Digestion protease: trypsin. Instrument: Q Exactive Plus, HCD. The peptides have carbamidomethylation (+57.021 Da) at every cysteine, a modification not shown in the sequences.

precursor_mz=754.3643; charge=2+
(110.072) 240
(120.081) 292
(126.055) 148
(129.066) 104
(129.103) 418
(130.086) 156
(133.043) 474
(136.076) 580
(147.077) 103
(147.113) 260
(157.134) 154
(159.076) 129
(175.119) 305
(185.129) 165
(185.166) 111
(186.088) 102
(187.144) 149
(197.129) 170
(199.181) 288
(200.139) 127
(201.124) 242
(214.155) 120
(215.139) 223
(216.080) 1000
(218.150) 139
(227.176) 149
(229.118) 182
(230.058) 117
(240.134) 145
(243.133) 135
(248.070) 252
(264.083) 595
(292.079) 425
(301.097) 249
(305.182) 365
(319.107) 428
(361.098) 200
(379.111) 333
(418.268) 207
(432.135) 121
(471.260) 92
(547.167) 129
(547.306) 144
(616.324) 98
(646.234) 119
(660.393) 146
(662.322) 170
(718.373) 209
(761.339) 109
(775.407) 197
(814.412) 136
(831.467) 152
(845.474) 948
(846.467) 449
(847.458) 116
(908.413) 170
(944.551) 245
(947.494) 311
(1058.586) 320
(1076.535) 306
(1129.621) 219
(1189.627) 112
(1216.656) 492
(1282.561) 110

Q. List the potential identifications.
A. CMSANVGQLEISAK
Estimated confidence: 99%

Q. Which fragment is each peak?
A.
147.113 y1 +K
218.150 y2 +A
305.182 y3 +S
418.268 y4 +I
547.306 y5 +E
660.393 y6 +L
845.474 y8 +GQ
1058.586 y10 +NV
1129.621 y11 +A
1216.656 y12 +S
292.079 b2 +CM
379.111 b3 +S
129.103 y1-H2O
130.086 y1-NH3
200.139 y2-H2O
201.124 y2-NH3
361.098 b3-H2O
432.135 b4-H2O
547.167 b5-NH3
646.234 b6-NH3
133.043 a1
264.083 a2
159.076 int(SA)
186.088 int(AN)
215.139 int(LE-CO)
243.133 int(LE)

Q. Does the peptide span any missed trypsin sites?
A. Zero missed sites.

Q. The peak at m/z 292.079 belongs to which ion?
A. The ion b2 accounts for m/z 292.079: the first 2 residues (CM), charge 1+.